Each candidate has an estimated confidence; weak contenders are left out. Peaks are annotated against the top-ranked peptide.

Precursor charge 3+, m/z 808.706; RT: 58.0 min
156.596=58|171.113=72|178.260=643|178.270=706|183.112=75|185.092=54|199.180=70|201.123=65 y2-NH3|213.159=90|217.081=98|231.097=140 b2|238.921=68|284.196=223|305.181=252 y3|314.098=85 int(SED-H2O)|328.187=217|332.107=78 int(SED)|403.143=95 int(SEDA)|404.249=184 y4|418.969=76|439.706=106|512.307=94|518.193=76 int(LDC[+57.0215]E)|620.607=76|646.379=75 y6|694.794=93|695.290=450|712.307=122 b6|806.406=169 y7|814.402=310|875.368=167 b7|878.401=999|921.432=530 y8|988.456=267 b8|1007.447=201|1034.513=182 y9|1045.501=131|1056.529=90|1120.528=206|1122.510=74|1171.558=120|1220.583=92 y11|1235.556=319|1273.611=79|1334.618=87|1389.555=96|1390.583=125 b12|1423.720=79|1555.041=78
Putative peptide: TEGC[+71.0371]HIYLSEDALDC[+57.0215]EIVSAK - 0.70
Neutral mass: 2423.096 Da

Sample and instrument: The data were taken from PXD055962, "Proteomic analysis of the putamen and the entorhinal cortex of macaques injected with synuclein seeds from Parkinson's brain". Experimental condition: organism: Papio (baboon). The proteins were cleaved with trypsin. For these measurements the instrument was Orbitrap Fusion Lumos and fragmentation was done by HCD.